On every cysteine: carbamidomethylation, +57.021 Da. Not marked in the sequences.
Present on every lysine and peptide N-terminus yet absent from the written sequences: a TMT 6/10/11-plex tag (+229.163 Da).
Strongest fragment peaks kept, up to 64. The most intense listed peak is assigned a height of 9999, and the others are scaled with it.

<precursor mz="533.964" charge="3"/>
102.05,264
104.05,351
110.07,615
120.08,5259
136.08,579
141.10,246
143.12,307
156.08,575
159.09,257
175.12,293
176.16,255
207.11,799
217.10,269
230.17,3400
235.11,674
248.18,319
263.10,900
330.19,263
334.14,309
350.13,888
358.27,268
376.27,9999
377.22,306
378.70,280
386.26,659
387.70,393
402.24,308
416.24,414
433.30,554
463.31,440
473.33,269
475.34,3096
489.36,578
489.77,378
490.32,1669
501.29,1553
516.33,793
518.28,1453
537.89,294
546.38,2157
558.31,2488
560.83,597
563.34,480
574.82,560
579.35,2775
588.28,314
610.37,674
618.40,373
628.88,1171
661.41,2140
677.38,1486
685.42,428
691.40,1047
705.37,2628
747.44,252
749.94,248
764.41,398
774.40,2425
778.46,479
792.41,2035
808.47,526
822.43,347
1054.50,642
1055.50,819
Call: GVDGFSFDAVK (0.99)
Mods: only the fixed ones
Theoretical neutral mass: 1598.8710 Da
Cleavages seen: 9 of 10
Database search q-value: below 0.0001
From protein: Glycosyl hydrolase family 13 catalytic domain-containing protein (SLC3A1, A0ABI7XXP2)
Location: 303-313
Organism: Felis catus
Annotation: 376.27 = y1; 120.08 = immonium F; 230.17 = whole tag; 475.34 = y2; 705.37 = b5; 558.31 = b4; 774.40 = b6-18; 546.38 = y3; 661.41 = y4; 792.41 = b6; 501.29 = b3; 677.38 = a5; 263.10 = FD internal; 350.13 = SFD internal; 1055.50 = b8 13C; 207.11 = FS-28 internal; 235.11 = FS internal; 386.26 = b2; 1054.50 = b8; 808.47 = y5; 764.41 = a6; 334.14 = FDA internal; 217.10 = FS-18 internal; 358.27 = a2

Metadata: Sample from Felis catus. Sample details: material: kidney cortex. Digestion was done with trypsin. Tandem mass spectra were obtained on Orbitrap Fusion Lumos.